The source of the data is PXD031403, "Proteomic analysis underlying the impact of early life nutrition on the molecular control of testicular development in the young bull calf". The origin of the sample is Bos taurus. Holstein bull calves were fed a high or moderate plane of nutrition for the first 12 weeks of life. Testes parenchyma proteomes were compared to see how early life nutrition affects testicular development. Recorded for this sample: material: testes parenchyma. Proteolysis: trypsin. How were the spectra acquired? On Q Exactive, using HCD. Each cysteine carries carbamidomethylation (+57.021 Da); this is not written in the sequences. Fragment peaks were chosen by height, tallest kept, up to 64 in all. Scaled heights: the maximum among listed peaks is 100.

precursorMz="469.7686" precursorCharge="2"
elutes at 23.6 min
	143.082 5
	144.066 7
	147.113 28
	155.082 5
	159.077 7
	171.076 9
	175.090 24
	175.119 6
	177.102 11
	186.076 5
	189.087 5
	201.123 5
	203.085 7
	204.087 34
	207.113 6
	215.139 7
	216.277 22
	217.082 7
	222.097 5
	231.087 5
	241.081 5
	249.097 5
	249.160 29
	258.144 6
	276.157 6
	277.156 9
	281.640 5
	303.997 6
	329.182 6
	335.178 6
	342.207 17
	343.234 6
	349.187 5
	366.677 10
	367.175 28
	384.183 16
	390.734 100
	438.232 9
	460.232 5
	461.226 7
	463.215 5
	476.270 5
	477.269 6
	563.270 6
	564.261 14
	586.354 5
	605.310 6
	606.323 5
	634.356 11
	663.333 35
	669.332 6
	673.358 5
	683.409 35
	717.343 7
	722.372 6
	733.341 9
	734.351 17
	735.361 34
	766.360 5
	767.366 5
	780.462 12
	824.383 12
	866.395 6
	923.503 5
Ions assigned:
m/z 147.113: y1+
m/z 343.234: y3+
m/z 586.354: y6+
m/z 683.409: y7+
m/z 342.207: y7++
m/z 780.462: y8+
m/z 390.734: y8++
m/z 159.077: b2+
m/z 438.232: internal PPTAA
Hits: {"SAPPTAAPVK": 0.99}
Modified residues: none
Molecular formula: C42H71N11O13
Calculated monoisotopic mass: 937.5233 Da
Mass error: -0.7 ppm
Backbone bonds with an ion: 5 of 9
Measured neutral mass: 937.523 Da
Specificity: one end was not made by the enzyme
Order taken from the database: S1-A2, T5-A7, P8-V9